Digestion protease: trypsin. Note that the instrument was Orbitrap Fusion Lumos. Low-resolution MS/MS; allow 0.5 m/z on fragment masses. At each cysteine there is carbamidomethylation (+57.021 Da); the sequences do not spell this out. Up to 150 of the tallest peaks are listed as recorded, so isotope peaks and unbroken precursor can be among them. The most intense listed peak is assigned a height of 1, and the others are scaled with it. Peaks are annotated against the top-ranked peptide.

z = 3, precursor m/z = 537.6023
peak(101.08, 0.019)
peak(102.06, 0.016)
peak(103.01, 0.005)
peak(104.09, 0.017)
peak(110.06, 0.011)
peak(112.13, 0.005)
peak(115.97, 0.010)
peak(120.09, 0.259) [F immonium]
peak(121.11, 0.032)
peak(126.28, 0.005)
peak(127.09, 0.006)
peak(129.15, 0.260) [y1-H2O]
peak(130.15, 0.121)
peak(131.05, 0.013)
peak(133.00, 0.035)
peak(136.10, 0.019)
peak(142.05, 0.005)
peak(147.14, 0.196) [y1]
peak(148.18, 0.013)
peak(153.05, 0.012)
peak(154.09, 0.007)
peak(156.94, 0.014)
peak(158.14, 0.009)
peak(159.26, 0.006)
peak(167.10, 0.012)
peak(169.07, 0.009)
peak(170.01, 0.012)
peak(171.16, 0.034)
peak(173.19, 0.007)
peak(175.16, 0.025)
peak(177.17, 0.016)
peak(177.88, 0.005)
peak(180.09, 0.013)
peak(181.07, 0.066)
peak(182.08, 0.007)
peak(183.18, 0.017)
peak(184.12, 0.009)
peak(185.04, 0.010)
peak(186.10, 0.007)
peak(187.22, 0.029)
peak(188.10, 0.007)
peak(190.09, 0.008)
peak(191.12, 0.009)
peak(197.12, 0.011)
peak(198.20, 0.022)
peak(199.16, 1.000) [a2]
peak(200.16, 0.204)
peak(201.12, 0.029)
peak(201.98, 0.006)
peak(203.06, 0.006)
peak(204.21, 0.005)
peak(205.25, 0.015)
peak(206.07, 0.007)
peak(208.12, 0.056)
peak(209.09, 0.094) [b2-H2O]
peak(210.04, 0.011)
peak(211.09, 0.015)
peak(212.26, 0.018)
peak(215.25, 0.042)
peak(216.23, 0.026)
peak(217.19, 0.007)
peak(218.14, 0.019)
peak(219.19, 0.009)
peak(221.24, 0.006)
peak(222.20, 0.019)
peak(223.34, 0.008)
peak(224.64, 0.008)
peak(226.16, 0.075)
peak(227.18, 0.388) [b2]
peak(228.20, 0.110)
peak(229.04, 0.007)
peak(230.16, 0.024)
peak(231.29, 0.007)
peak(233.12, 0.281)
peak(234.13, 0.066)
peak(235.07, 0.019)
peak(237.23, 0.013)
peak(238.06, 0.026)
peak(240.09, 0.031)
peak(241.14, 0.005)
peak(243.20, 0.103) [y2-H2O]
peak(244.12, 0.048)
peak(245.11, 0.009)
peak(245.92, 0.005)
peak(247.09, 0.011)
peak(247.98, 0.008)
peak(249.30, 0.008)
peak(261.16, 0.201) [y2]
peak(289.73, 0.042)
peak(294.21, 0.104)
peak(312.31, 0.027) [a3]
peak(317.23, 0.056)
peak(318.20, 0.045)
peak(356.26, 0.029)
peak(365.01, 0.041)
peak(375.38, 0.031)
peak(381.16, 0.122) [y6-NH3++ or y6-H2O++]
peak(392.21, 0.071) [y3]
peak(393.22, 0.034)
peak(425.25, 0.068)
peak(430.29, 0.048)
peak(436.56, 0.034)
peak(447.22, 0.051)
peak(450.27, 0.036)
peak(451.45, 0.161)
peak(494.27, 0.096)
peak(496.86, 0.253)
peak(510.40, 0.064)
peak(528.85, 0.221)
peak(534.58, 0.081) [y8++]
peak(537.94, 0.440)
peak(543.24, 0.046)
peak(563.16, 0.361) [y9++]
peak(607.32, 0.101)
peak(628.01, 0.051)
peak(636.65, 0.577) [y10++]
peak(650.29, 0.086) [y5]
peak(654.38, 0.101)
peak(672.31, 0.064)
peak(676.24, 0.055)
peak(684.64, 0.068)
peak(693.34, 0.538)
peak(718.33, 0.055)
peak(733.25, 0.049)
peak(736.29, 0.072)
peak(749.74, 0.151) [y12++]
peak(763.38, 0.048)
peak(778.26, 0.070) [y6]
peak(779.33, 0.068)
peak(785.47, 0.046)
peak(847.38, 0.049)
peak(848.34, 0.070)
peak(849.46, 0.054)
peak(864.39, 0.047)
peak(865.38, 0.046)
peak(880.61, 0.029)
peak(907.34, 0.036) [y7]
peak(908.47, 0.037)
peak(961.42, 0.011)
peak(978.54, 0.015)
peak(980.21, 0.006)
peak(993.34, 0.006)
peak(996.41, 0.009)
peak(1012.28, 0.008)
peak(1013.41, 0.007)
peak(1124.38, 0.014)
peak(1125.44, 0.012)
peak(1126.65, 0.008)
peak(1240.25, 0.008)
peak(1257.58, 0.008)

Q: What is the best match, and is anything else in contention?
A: ILLFGCEKEEMNK - 0.99

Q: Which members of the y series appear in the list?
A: y1, y2, y3, y5, y6, y7, y8, y9, y10 and y12.